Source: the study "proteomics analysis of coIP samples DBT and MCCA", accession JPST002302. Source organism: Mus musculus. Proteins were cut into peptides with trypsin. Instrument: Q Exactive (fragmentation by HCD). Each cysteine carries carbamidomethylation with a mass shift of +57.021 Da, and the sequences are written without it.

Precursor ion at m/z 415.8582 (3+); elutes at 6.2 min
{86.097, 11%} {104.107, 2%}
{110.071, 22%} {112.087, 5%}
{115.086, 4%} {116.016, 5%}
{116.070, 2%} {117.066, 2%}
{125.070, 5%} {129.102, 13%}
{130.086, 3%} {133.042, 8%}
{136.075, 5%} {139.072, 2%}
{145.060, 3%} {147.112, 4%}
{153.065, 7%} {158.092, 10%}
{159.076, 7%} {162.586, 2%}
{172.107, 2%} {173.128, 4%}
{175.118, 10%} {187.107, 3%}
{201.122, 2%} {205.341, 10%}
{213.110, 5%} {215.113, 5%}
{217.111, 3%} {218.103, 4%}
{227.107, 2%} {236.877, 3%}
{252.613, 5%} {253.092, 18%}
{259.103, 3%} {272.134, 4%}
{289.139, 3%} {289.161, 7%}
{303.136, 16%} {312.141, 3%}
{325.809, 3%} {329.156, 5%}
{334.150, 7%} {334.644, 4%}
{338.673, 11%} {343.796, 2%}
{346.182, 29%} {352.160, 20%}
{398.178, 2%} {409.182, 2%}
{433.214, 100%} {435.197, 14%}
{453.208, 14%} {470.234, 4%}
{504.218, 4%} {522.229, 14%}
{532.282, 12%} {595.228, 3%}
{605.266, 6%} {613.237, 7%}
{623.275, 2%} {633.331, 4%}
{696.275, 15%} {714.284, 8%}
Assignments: imm(H) at 110.07; imm(R-NH3) at 112.09; internal SG-CO at 117.07; imm(C(cam)) at 133.04; internal SG at 145.06; y1-NH3+ at 158.09; internal VT-CO at 173.13; y1+ at 175.12; internal VS at 187.11; internal VT at 201.12; y2-NH3+ at 215.11; y5++ at 217.11; b4-H2O++ at 218.10; b4++ at 227.11; b2+ at 253.09; internal SGGG at 259.10; y3-NH3+ at 272.13; y3+ at 289.16; y4-NH3+ at 329.16; b3-H2O+ at 334.15; y4+ at 346.18; b3+ at 352.16; b7-H2O++ at 398.18; y5+ at 433.21; b4-H2O+ at 435.20; b4+ at 453.21; y6+ at 532.28; b5-H2O+ at 595.23; b5+ at 613.24; y7+ at 633.33; b6-H2O+ at 696.28; b6+ at 714.28
Possible sequences:
- HDVTCTVSGGGR	firm, 99%
Mods: only the fixed ones | Elemental formula: C48H80N18O19S | Matched intensity: 68% | Backbone bonds with an ion: 9 of 11 | From protein: Small ribosomal subunit protein uS9m (Mrps9, Q9D7N3) | Position in protein: 320-331 | Species: Mus musculus | Precursor neutral mass: 1244.553 Da | Residues whose order the peaks leave open: H1-D2